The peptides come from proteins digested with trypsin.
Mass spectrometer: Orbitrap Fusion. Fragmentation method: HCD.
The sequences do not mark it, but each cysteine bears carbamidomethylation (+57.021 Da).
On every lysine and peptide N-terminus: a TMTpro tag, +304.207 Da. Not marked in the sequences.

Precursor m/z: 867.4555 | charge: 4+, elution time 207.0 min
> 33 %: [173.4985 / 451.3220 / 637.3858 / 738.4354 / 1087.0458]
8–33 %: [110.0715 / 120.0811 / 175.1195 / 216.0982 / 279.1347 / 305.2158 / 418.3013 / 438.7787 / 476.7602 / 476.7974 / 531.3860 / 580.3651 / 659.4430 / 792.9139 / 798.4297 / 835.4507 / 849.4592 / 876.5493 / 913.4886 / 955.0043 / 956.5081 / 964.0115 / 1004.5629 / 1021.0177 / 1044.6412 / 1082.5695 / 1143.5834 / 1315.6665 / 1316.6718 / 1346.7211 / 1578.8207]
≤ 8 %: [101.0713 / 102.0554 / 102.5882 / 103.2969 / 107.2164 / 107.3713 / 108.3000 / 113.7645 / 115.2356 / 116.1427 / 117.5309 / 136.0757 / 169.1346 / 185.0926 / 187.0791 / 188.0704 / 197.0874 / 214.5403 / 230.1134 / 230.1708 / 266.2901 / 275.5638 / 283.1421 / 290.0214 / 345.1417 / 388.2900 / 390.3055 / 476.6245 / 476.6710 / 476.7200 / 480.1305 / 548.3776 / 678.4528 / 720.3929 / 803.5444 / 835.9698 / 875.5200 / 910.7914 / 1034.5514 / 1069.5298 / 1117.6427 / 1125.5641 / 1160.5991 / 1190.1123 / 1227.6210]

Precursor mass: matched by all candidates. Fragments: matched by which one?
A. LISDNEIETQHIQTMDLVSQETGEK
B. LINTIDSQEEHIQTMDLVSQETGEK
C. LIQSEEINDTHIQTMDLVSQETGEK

C, sequence LIQSEEINDTHIQTMDLVSQETGEK.

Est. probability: 99%
Interpreted peaks: 1087.0458 -> b16 2+ | 451.3220 -> y1 | 738.4354 -> y4 | 637.3858 -> y3 | 913.4886 -> b13 2+ | 418.3013 -> b1 | 1143.5834 -> b17 2+ | 792.9139 -> b11 2+ | 849.4592 -> b12 2+ | 305.2158 -> intact tag | 1004.5629 -> b6 | 580.3651 -> y2 | 110.0715 -> immonium H | 531.3860 -> b2 | 964.0115 -> b14 2+ | 1346.7211 -> b9 | 216.0982 -> internal QS | 955.0043 -> b14-H2O 2+ | 1021.0177 -> b15-NH3 2+ | 1082.5695 -> y7 | 659.4430 -> b3 | 230.1134 -> internal QT | 101.0713 -> immonium Q | 1117.6427 -> b7 | 875.5200 -> b5 | 102.0554 -> immonium E | 345.1417 -> internal QSE | 390.3055 -> a1